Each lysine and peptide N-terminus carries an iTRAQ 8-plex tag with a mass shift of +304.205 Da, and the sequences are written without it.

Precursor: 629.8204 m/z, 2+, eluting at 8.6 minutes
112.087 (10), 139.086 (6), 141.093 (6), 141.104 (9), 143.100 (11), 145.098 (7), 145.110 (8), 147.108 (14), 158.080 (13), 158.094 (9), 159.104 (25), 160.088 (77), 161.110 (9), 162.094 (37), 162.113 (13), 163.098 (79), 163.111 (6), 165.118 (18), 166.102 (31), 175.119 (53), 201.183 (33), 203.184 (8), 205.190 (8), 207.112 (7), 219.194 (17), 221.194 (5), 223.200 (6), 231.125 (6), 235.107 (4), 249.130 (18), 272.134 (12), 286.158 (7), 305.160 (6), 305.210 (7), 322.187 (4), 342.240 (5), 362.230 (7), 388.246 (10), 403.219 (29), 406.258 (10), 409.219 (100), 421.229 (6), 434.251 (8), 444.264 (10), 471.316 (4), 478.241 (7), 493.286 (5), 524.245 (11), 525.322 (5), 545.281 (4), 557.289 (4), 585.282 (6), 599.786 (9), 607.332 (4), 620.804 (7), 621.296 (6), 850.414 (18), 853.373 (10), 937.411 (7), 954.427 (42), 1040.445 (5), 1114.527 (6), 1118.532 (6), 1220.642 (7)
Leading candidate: TSNQN[Deamidated]SFR [secure, 99%]
Mods: deamidation on N5
Chemical formula: C45[13C]7H83N16[15N]O19
Monoisotopic mass: 1257.6256 Da
Protein match: Bri3 binding protein (A0A3Q1H102)
Protein positions: 28-35
Protein's organism: Acanthochromis polyacanthus
Precursor neutral mass: 1257.626 Da
Residues whose order the peaks leave open: none
Identified fragments: 112.087 is imm(R-NH3), 158.094 is y1-NH3, 175.119 is y1, 305.160 is y2-NH3, 305.210 is tag ion, 322.187 is y2, 406.258 is b1, 409.219 is y3, 493.286 is b2, 524.245 is y4, 607.332 is b3, 620.804 is precursor-H2O 2+, 621.296 is precursor-NH3 2+, 850.414 is b5, 853.373 is y7

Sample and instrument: Origin (species): Acanthochromis polyacanthus. Proteolytic enzyme: trypsin. Measurements were performed with Q Exactive HF as the instrument.